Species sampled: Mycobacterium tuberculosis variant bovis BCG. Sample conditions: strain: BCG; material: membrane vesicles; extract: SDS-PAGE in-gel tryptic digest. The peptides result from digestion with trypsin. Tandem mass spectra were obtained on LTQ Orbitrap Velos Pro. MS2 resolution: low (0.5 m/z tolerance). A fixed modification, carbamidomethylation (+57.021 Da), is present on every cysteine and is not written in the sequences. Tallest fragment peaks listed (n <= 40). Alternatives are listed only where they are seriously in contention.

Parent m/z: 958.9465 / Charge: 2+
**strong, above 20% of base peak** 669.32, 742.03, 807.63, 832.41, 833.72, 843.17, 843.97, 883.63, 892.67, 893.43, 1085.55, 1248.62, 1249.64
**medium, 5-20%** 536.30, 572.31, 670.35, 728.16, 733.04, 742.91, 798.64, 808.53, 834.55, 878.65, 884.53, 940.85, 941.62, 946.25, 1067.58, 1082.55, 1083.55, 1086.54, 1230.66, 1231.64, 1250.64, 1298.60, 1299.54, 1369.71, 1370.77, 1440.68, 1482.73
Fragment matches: y5 (572.31); y6 (669.32); y6 isotope (670.35); b13 2+ (742.03); b14 2+ (807.63); y7 (832.41); b15 2+ (843.17); b16 2+ (892.67); b10-H2O (1067.58); y9 (1082.55); y9 isotope (1083.55); b10 (1085.55); b10 isotope (1086.54); b11-H2O (1230.66); b11-H2O isotope (1231.64); b11 (1248.62); b11 isotope (1249.64); y11 (1298.60); y11 isotope (1299.54); y12 (1369.71); y12 isotope (1370.77); y13 (1440.68); b13 (1482.73)
Proposed peptide: ETFVAATDHIYPHMAVD (prob. 0.99)
Mods: none
Chemical formula: C86H125N21O27S
Precursor error: +0.5 ppm
Explained intensity: 72%